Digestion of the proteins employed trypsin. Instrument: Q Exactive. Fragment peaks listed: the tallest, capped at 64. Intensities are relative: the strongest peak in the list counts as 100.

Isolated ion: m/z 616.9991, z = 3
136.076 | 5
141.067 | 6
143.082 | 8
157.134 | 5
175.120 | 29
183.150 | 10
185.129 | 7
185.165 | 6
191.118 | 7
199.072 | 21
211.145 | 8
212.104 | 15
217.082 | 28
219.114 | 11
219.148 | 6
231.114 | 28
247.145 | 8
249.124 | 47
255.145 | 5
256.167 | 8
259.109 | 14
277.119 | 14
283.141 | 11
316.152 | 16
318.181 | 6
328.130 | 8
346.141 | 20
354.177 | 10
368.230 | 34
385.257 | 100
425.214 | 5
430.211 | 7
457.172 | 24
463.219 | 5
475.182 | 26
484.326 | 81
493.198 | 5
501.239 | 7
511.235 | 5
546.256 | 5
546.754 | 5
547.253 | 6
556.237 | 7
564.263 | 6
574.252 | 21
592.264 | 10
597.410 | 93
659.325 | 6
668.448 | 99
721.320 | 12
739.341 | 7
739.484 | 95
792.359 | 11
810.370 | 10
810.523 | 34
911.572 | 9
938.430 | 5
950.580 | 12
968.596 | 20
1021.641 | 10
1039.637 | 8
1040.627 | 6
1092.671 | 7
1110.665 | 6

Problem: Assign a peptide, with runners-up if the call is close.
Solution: EFSEVFAAGTAAALVPIR 99%

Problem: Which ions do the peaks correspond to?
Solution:
385.257	y3
668.448	y6
739.484	y7
597.410	y5
484.326	y4
249.124	a2
810.523	y8
368.230	y3-NH3
175.120	y1
217.082	SE internal
475.182	b4-H2O
574.252	b5-H2O
199.072	SE-H2O internal
968.596	y10
346.141	b3-H2O
316.152	SEV internal
277.119	b2
259.109	b2-H2O
721.320	b6-H2O
950.580	y10-H2O
219.114	FA internal
792.359	b7-H2O
810.370	b7
183.150	PI-CO internal
592.264	b5
911.572	y9
143.082	AA internal
211.145	PI internal
256.167	AAL internal
1039.637	y11
247.145	VF internal
185.129	AL internal
191.118	FA-CO internal
219.148	VF-CO internal
318.181	VFA internal
1110.665	y12
938.430	b9
493.198	b4
157.134	AL-CO internal
463.219	FSEV internal

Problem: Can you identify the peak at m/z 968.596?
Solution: The peak at m/z 968.596 comes from y10, that is, the last 10 residues (GTAAALVPIR), charge 1+.

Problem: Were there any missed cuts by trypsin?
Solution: No site was missed.

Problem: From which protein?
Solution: Uncharacterized protein (FUG_LOCUS18743, A0A4U9EYJ6, Gibberella zeae), residues 1213 to 1230.